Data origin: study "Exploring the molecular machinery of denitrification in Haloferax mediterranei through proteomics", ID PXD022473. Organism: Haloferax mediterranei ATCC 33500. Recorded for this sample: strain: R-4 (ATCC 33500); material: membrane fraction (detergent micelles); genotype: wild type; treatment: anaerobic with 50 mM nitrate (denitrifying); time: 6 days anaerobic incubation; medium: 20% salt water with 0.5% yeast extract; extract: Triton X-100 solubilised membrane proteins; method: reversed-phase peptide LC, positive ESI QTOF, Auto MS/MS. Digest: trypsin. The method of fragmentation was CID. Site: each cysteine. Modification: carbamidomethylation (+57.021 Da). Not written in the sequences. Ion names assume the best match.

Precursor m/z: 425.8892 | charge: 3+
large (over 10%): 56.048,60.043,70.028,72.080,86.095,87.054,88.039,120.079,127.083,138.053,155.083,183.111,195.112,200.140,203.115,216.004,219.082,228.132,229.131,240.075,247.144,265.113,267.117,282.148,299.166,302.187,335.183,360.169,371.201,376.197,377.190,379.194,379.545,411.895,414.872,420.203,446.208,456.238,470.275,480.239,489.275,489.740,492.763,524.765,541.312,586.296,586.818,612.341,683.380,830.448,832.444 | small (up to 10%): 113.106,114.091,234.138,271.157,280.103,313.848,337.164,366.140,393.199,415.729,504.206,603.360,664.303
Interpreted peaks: y3 (371.201), y4 (470.275), y5 (541.312), y5 2+ (271.157), y6 (612.341), y7 (683.380), y8 (830.448), y8 2+ (415.729), y10 2+ (524.765), b2 (228.132), b3 (299.166), b4 (446.208), b6 (664.303), y9-H2O 2+ (480.239), y10-CH4SO 2+ (492.763), b3-NH3 (282.148), a1 (87.054), a2 (200.140), precursor-NH3 3+ (420.203), Imm-S (60.043), Imm-V (72.080), Imm-L/I (86.095), Imm-F (120.079)
Putative peptide: NLAM[Oxidation]FAAAVHSK, 99%
Mods: oxidation on M4
Theoretical neutral mass: 1274.6441 Da
Error: +1.3 ppm
Intensity explained: 45%
Bonds covered: 8 of 11
Organism: Haloferax mediterranei
Precursor neutral mass: 1274.646 Da